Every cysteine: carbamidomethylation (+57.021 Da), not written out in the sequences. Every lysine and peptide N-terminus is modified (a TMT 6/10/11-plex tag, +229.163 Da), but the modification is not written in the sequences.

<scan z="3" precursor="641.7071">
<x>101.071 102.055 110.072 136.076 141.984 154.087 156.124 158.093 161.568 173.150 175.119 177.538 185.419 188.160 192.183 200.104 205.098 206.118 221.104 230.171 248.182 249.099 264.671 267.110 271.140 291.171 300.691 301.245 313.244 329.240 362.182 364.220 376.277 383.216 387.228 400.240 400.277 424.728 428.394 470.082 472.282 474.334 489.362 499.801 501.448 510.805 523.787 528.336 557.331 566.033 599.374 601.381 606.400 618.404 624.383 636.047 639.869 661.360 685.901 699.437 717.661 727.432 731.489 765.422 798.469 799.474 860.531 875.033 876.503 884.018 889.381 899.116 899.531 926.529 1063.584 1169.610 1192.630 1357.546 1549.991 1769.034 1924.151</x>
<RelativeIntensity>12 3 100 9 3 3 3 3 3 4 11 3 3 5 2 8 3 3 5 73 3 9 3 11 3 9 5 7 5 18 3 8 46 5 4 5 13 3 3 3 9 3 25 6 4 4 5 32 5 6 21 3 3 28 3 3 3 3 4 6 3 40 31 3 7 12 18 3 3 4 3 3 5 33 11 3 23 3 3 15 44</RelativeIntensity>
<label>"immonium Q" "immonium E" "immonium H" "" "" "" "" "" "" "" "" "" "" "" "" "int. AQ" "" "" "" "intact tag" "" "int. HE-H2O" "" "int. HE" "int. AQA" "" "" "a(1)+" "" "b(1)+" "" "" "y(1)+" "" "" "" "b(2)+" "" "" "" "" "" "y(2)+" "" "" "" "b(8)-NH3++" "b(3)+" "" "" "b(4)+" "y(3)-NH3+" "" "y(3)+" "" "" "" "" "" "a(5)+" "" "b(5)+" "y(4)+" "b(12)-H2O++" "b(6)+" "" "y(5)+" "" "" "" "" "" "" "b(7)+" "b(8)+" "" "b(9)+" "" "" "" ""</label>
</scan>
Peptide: VAQAQAQHELEIK - 99%
PTMs: only the fixed ones; Calculated mass: 1922.0991 Da; Precursor mass error: +0.2 ppm; Explained intensity: 68%; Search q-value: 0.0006; Neutral mass: 1922.099 Da

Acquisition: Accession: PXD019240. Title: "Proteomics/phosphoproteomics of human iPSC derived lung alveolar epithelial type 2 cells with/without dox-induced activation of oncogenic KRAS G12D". organism=Homo sapiens. The sample: strain: iPSC line with NKX2-1 GFP and SFTPC tdTomato reporters; material: iPSC-derived alveolar epithelial type 2 cells; genotype: doxycycline-inducible KRAS G12D in AAVS1; extract: whole proteome; tmt mix: doxycycline vs vehicle. The digest was prepared with trypsin. MS used: Q Exactive HF-X. Fragment m/z values are singly charged equivalents where a charge could be assigned, and as recorded otherwise.